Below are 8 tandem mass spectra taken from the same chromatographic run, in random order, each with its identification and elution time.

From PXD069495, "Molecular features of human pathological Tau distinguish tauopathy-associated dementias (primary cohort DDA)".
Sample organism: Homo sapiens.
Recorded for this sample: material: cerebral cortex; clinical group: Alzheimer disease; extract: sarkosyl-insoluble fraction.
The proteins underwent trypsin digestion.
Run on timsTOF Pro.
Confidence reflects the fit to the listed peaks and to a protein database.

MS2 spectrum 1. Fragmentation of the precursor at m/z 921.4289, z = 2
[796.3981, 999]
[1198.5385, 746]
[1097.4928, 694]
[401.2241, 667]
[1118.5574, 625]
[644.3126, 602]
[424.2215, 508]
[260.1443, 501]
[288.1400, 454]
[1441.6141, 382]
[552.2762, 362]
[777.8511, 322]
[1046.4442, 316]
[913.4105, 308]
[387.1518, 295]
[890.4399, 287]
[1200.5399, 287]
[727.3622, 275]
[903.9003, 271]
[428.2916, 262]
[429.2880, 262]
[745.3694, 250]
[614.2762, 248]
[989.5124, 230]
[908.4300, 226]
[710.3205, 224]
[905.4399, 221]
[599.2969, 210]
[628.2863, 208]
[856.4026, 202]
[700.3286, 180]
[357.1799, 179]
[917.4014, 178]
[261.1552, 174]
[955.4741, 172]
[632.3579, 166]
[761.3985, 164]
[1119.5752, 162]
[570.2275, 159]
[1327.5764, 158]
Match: C[+71.0371]LLNETGDEPFQYKN, probability 99%
Peak identities:
  260.1443 a2
  261.1552 y2
  288.1400 b2
  401.2241 b3
  424.2215 y3
  552.2762 y4
  644.3126 b5
  745.3694 b6
  777.8511 y13++
  796.3981 y6
  908.4300 y7-NH3
  917.4014 b8
  1046.4442 b9
  1097.4928 y9
  1198.5385 y10
  1327.5764 y11
  1441.6141 y12
Eluted at 60.0 min

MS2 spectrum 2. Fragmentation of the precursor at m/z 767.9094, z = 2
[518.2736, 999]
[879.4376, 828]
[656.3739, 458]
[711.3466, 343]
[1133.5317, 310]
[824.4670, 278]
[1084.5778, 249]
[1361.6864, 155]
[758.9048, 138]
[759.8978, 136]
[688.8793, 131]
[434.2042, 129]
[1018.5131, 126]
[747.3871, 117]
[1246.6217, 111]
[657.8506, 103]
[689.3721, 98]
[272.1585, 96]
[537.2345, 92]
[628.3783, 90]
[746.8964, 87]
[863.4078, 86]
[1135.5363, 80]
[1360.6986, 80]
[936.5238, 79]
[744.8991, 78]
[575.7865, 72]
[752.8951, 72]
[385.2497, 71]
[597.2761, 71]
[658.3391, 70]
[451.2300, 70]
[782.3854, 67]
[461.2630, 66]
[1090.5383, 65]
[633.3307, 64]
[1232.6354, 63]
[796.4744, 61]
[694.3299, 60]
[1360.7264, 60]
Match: SALIDRPAPYFER, probability 99%
Peak identities:
  272.1585 b3
  385.2497 b4
  434.2042 y3-NH3
  451.2300 y3
  461.2630 b9++
  518.2736 y8++
  537.2345 int. PYFE
  575.7865 y9++
  597.2761 y4-NH3
  628.3783 a6
  656.3739 b6
  688.8793 y11++
  694.3299 y5-NH3
  711.3466 y5
  758.9048 prec-H2O++
  782.3854 y6
  796.4744 a8
  824.4670 b8
  879.4376 y7
  1018.5131 y8-NH3
  1084.5778 b10
  1133.5317 y9-NH3
  1246.6217 y10-NH3
  1360.6986 b12
Eluted at 49.5 min

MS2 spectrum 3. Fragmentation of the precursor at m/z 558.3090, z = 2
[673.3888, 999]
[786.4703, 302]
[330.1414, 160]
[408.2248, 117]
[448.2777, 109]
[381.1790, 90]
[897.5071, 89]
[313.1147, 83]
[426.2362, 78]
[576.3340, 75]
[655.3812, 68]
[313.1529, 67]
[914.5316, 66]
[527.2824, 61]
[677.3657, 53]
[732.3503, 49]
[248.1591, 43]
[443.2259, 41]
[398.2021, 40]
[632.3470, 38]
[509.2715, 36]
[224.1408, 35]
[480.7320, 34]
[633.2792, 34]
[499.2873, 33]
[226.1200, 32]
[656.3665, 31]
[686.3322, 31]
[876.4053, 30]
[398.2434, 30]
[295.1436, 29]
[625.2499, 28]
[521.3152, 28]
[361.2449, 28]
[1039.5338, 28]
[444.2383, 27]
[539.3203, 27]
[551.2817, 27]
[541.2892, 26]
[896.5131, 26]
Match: SNQLPQSITK, probability 99%
Peak identities:
  226.1200 int. PQ
  248.1591 y2
  313.1147 b3-NH3
  313.1529 int. PQS
  330.1414 b3
  361.2449 y3
  426.2362 int. LPQS
  443.2259 b4
  448.2777 y4
  527.2824 int. PQSIT
  576.3340 y5
  655.3812 y6-H2O
  656.3665 y6-NH3
  673.3888 y6
  786.4703 y7
  896.5131 y8-H2O
  897.5071 y8-NH3
  914.5316 y8
Eluted at 26.5 min

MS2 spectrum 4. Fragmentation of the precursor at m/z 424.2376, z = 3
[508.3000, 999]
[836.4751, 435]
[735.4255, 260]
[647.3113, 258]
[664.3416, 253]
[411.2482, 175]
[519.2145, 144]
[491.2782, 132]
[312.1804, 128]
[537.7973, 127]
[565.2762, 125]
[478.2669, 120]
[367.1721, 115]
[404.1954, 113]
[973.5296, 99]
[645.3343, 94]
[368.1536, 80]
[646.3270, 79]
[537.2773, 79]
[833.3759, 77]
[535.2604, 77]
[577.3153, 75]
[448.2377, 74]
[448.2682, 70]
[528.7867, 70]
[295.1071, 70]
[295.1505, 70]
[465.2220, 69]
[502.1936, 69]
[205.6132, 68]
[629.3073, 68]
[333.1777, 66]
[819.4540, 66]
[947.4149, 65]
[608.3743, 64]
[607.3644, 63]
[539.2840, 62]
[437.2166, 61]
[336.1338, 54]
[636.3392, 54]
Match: VPTHTQVPVHR, probability 99%
Peak identities:
  295.1505 y2-NH3
  312.1804 y2
  367.1721 int. HTQ
  411.2482 y3
  437.2166 int. PTHT
  478.2669 y8-H2O++
  491.2782 y4-NH3
  508.3000 y4
  528.7867 y9-H2O++
  537.7973 y9++
  565.2762 int. PTHTQ
  577.3153 y10-H2O++
  607.3644 y5
  646.3270 b6-H2O
  647.3113 b6-NH3
  664.3416 b6
  735.4255 y6
  819.4540 y7-NH3
  836.4751 y7
  973.5296 y8
Eluted at 13.1 min

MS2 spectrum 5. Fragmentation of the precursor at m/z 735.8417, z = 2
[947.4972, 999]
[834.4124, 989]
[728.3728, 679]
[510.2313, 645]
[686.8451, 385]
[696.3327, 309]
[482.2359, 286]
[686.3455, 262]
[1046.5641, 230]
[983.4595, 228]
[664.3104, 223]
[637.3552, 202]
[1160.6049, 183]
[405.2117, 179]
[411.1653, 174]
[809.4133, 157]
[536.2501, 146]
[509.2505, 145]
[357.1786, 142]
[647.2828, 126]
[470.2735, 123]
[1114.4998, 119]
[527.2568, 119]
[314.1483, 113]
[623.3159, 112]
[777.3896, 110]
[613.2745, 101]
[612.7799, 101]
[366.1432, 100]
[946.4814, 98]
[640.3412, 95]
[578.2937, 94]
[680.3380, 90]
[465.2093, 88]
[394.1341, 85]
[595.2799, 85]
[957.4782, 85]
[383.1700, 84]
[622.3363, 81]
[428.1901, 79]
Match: VEQMC[+71.0371]ITQYER, probability 99%
Peak identities:
  357.1786 b3
  405.2117 y6++
  595.2799 y4
  612.7799 y9-H2O++
  613.2745 y9-NH3++
  696.3327 y5
  809.4133 y6
  983.4595 y7
  1114.4998 y8
Eluted at 43.1 min

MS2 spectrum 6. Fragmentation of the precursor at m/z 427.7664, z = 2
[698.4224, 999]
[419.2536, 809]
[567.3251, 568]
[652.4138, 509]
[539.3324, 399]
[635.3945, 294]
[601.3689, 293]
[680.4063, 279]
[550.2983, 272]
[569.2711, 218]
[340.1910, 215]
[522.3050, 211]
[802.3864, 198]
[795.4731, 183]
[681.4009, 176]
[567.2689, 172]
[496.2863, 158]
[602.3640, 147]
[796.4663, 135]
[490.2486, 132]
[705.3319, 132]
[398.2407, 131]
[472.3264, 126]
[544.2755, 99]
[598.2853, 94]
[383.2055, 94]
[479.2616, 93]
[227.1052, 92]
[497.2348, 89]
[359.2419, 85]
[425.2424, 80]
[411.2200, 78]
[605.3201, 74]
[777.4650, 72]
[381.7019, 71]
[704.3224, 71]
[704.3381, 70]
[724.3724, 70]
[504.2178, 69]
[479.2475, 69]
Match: RPELALR, probability 99%
Peak identities:
  227.1052 int. PE
  359.2419 y3
  383.2055 b3
  419.2536 prec-NH3++
  472.3264 y4
  479.2616 b4-NH3
  496.2863 b4
  539.3324 a5
  550.2983 b5-NH3
  567.3251 b5
  601.3689 y5
  652.4138 a6
  680.4063 b6
  681.4009 y6-NH3
  698.4224 y6
Eluted at 19.7 min

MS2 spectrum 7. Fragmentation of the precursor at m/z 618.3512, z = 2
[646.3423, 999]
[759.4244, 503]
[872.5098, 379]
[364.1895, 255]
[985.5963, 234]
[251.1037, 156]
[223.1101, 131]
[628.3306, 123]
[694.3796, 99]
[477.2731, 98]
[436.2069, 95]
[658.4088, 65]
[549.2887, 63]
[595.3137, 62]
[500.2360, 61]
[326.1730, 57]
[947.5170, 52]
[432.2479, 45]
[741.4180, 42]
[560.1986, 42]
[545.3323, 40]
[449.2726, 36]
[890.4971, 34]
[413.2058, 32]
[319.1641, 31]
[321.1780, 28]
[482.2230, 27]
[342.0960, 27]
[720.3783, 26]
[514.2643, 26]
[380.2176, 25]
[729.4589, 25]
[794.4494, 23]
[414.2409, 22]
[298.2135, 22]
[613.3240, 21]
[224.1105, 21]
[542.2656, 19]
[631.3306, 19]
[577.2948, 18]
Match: SYLLLPLDSSK, probability 99%
Peak identities:
  223.1101 a2
  251.1037 b2
  321.1780 y3
  326.1730 int. PLD
  364.1895 b3
  380.2176 y7++
  413.2058 int. PLDS
  436.2069 y4
  477.2731 b4
  500.2360 int. PLDSS
  549.2887 y5
  628.3306 y6-H2O
  646.3423 y6
  741.4180 y7-H2O
  759.4244 y7
  872.5098 y8
  985.5963 y9
Eluted at 73.8 min

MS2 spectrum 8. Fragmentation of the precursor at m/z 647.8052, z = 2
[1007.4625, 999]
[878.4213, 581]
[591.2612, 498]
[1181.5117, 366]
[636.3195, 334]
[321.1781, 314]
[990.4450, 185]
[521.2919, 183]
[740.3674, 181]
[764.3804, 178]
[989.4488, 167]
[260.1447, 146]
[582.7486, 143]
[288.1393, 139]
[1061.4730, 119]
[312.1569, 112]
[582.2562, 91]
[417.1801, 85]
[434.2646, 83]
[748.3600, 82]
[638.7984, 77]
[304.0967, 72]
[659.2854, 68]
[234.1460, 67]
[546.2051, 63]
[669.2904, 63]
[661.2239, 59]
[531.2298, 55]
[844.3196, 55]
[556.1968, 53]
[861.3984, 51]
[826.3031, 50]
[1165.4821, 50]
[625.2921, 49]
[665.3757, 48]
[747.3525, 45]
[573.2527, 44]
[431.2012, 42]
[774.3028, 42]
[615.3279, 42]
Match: IC[+71.0371]ENQDSISSK, probability 99%
Peak identities:
  234.1460 y2
  260.1447 a2
  288.1393 b2
  304.0967 int. C[+71.0371]E
  321.1781 y3
  417.1801 b3
  431.2012 y8-NH3++
  434.2646 y4
  521.2919 y5
  531.2298 b4
  582.2562 y10-H2O++
  582.7486 y10-NH3++
  591.2612 y10++
  636.3195 y6
  638.7984 prec-H2O++
  659.2854 b5
  747.3525 y7-NH3
  764.3804 y7
  774.3028 b6
  844.3196 b7-NH3
  861.3984 y8-NH3
  878.4213 y8
  989.4488 y9-H2O
  990.4450 y9-NH3
  1007.4625 y9
  1061.4730 b9
  1181.5117 y10
Eluted at 17.0 min